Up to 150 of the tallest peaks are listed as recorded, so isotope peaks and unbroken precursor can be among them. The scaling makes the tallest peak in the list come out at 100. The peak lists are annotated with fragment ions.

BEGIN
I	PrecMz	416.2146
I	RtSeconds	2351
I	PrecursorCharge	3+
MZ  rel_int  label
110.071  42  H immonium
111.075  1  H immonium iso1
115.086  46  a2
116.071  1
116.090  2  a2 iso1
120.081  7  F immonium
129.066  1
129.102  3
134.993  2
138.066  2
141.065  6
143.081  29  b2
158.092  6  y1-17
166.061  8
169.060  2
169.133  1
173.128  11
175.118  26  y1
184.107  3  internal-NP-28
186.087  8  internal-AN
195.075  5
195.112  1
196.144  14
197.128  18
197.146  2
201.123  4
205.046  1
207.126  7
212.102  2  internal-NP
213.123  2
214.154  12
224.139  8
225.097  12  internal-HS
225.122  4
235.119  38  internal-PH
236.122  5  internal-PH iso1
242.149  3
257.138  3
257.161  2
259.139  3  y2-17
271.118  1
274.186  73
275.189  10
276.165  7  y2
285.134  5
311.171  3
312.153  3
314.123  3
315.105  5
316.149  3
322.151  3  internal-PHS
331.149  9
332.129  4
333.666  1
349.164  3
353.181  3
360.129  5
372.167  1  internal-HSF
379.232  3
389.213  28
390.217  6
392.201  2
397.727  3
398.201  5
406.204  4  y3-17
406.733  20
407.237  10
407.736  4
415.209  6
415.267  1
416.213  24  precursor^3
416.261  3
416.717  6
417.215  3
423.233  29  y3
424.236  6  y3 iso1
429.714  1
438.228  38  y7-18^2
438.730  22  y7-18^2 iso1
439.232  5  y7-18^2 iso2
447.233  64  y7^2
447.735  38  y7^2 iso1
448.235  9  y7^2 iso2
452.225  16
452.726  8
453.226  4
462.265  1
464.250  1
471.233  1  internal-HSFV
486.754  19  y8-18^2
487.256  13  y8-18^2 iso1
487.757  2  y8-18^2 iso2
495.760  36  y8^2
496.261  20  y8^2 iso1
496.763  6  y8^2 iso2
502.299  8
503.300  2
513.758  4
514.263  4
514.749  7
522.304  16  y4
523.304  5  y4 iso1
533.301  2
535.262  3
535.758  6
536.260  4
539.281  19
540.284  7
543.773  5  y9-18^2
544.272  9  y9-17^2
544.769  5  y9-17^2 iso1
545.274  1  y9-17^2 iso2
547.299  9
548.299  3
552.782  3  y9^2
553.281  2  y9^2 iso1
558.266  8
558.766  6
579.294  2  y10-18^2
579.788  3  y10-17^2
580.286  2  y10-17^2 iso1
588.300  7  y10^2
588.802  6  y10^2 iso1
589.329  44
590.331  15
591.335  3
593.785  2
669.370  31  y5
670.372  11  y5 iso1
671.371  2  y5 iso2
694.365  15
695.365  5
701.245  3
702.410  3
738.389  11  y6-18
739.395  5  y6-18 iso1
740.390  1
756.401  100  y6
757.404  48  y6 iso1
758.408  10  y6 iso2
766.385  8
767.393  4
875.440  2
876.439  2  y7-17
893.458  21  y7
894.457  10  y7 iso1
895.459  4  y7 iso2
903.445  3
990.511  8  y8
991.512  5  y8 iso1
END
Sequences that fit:
1. AANPHSFVFTR (confidence 99%)
PTMs: none; Elemental formula: C57H83N17O15; Precursor mass error: -2.8 ppm; Backbone bonds with an ion: 10 of 10; Protein: Suppressor of SWI4 1 homolog (PPAN, Q9NQ55); Protein positions: 26-36

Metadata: Species of origin: Homo sapiens. Fragmentation technique: HCD.